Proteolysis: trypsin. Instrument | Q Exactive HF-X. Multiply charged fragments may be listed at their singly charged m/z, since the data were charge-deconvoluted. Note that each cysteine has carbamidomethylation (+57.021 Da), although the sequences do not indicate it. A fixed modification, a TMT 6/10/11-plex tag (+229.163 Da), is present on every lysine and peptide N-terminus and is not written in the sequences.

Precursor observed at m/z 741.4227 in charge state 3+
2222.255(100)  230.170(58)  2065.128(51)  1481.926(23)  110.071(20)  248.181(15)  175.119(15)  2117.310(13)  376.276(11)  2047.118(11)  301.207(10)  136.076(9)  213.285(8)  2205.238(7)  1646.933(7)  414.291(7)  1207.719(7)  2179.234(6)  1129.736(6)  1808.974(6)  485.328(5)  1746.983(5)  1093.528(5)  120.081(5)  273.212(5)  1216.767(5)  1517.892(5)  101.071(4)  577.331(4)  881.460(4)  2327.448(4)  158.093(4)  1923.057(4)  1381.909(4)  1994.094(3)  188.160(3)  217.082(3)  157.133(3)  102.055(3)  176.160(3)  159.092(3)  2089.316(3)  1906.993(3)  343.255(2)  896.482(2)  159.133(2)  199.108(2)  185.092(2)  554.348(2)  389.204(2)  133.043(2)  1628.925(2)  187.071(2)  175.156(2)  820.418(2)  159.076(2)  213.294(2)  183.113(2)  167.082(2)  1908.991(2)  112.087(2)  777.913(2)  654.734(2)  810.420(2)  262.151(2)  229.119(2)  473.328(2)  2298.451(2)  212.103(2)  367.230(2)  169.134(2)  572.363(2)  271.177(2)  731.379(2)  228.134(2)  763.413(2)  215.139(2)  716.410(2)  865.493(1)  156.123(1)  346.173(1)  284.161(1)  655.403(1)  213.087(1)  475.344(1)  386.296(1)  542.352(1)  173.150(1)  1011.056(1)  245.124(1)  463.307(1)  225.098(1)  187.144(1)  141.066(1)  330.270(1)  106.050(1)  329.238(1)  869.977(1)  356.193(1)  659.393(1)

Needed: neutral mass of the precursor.
That works out to 2221.246 Da: (m/z − 1.00728) × 3.

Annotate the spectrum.
mz,ion
2222.255,precursor
230.170,whole tag
175.119,y1
301.207,b1
414.291,b2
1129.736,b7
1808.974,y14
485.328,b3
1746.983,b12
1093.528,y9
273.212,a1
1216.767,b8
577.331,y5
158.093,y1-NH3
102.055,E immonium
159.092,W immonium
896.482,y14-NH3 2+
554.348,b4-H2O
820.418,y7
112.087,R-NH3 immonium
262.151,y2
572.363,b4
346.173,y3-NH3
386.296,a2
245.124,y2-NH3
659.393,b5

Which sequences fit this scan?
AIASSLKSWNETLTSR - very strong

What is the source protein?
ATP synthase peripheral stalk subunit d, mitochondrial (ATP5PD, O75947), residues 26 to 41.